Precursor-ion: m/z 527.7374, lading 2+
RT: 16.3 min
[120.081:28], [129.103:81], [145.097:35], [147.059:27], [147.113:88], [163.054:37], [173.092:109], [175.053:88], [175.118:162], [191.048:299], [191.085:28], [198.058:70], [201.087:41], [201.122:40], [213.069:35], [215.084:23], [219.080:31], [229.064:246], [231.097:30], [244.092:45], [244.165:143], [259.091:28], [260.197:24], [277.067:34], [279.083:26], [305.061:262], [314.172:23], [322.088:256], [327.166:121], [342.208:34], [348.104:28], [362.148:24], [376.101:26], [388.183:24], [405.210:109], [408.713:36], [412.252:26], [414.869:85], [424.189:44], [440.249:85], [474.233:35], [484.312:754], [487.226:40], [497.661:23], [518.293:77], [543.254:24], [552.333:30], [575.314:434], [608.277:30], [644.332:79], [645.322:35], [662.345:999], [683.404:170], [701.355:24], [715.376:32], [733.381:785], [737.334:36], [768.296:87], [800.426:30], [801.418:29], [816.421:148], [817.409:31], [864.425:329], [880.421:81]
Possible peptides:
* [+43.0058]-M[+15.9949]MASGLTER [0.65]
* [+43.0058]-MM[+15.9949]ASGLTER [0.35]
From protein: ATP-binding cassette sub-family F member 2 (ABCF2, Q9UG63) | Position in protein: 366-374 | Organism: Homo sapiens
Assigned peaks for the first candidate: 175.118 [y1], 405.210 [y3], 518.293 [y4], 575.314 [y5], 662.345 [y6], 733.381 [y7], 864.425 [y8], 191.048 [b1], 322.088 [b2], 388.183 [y3-NH3], 644.332 [y6-H2O], 645.322 [y6-NH3], 715.376 [y7-H2O], 163.054 [a1], 231.097 [TE internal]

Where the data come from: Biological source: Homo sapiens. Sample conditions: run type: fraction series; strain: HEK293; material: cells; fraction: 04. Proteins were digested with trypsin. How were the ions fragmented? By HCD.